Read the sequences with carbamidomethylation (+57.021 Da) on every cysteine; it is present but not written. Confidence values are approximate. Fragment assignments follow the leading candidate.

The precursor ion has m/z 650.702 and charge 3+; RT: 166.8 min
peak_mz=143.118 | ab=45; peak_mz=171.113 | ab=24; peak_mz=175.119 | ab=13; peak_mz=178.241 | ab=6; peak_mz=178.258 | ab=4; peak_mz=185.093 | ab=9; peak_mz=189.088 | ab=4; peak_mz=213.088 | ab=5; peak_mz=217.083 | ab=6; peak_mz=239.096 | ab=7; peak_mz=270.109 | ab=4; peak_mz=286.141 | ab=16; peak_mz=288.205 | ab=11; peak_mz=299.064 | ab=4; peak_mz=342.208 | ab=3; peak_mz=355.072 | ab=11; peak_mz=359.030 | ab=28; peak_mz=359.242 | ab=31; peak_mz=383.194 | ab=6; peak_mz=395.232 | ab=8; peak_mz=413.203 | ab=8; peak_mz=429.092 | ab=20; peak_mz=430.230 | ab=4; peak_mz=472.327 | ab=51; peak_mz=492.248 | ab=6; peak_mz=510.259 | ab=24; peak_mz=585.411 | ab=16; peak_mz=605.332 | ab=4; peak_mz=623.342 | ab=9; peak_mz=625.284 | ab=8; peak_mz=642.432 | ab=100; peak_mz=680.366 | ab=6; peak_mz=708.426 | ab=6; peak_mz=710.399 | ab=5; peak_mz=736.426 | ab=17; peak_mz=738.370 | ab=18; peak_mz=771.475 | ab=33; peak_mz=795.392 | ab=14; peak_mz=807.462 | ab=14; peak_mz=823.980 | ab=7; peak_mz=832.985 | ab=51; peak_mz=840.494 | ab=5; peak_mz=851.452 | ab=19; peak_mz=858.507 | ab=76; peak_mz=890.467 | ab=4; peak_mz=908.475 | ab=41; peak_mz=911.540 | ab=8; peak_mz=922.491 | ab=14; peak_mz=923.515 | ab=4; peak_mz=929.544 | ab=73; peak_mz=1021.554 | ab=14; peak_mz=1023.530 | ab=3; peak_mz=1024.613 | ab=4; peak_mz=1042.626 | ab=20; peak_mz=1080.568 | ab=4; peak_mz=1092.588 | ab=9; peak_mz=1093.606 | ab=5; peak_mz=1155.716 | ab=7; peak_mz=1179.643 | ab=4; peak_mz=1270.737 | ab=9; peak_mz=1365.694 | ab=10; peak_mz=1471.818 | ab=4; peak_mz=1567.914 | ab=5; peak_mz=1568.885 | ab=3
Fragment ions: 143.12: a2 | 171.11: b2 | 175.12: y1 | 185.09: PS internal | 189.09: SE-CO internal | 213.09: DP internal | 217.08: SE internal | 286.14: b3 | 288.21: y2 | 359.24: y3 | 383.19: b4 | 395.23: PPSL internal | 413.20: PSLD internal | 472.33: y4 | 510.26: PPSLD internal | 585.41: y5 | 623.34: PPSLDL internal | 642.43: y6 | 680.37: b7 | 771.48: y7 | 795.39: b8 | 823.98: y16-H2O^2 | 832.99: y16^2 | 840.49: y8-H2O | 858.51: y8 | 890.47: b9-H2O | 908.48: b9 | 911.54: y9-H2O | 929.54: y9 | 1021.55: b10 | 1024.61: y10-H2O | 1042.63: y10 | 1092.59: b11 | 1155.72: y11 | 1270.74: y12 | 1365.69: b14 | 1567.91: y15
Proposed sequence: GIDPPSLDLLASEGILALR
Probability: 0.99
PTMs: none | Bonds covered: 15 of 18 | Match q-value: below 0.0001 | Protein match: T-complex protein 1 subunit zeta (cct-6, P46550) | Observed mass: 1949.084 Da

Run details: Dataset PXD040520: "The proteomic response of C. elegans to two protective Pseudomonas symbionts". Sample source (organism): Caenorhabditis elegans. Sample details: material: whole body; genotype: wild type; treatment: Pseudomonas lurida MYb11; time: 12 h post L4 (young adult); medium: peptone-free medium plates. Protein digestion was performed with trypsin. Acquisition details: instrument Orbitrap Fusion Lumos, fragmentation HCD.